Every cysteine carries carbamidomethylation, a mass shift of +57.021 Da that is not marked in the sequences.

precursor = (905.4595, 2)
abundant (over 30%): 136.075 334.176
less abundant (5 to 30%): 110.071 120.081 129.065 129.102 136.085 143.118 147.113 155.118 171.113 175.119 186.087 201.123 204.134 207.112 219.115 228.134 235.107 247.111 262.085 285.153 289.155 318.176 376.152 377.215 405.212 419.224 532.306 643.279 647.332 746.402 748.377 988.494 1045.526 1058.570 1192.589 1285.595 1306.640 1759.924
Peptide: GLYAVNFGGGQVDITNGK
Match confidence: high, 99%
Next best: n/a
Modifications: none; Chemical formula: C80H124N22O26; Calculated monoisotopic mass: 1808.9057 Da; Precursor mass error: -0.7 ppm; Taxon: Bordetella bronchiseptica; Measured neutral mass: 1808.904 Da
Peak identities:
* 120.081 = immonium F
* 129.102 = y1-H2O
* 136.075 = immonium Y
* 143.118 = a2
* 147.113 = y1
* 171.113 = b2
* 186.087 = int(GQ)
* 204.134 = y2
* 207.112 = int(YA-CO)
* 228.134 = int(QV)
* 235.107 = int(YA)
* 285.153 = int(AVN)
* 318.176 = y3
* 334.176 = b3
* 377.215 = a4
* 405.212 = b4
* 419.224 = y4
* 532.306 = y5
* 647.332 = y6
* 746.402 = y7
* 988.494 = y10
* 1045.526 = y11
* 1192.589 = y12
* 1306.640 = y13

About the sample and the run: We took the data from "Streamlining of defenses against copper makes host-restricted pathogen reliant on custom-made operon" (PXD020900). Organism: Bordetella bronchiseptica. French press lysis; ultracentrifugation into soluble and insoluble fractions; short SDS-PAGE stacking, one gel slice per sample, in-gel trypsin digestion; nanoLC C18 500 mm, 170 min gradient; Q Exactive HCD top-15 DDA. Proteolytic enzyme: trypsin. Which instrument? Q Exactive.